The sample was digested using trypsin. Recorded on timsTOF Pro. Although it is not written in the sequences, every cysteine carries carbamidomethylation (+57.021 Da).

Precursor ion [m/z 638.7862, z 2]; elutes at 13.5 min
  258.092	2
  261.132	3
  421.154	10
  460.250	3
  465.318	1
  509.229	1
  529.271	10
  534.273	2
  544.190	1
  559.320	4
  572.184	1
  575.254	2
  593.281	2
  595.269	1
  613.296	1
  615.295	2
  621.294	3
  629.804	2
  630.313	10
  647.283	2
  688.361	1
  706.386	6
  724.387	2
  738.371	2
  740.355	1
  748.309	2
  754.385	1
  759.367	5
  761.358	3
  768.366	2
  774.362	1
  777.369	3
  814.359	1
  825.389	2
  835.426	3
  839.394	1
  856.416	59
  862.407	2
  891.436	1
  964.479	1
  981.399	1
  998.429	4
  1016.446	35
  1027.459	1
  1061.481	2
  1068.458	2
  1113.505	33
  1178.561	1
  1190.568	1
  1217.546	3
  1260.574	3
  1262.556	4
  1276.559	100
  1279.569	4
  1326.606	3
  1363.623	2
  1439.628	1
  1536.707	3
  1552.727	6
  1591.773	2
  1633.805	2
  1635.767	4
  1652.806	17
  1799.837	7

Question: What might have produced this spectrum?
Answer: YPCPETPQER, almost certain

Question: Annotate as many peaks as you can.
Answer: 258.092 int(PC), 421.154 b3, 529.271 y4, 613.296 y5-17, 630.313 y5, 748.309 b6, 759.367 y6, 839.394 y7-17, 856.416 y7, 998.429 y8-18, 1016.446 y8, 1113.505 y9, 1276.559 prec

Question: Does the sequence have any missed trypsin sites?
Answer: Missed cleavages: none.

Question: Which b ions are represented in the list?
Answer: b3 and b6.

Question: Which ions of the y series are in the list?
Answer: y4, y5, y6, y7, y8 and y9.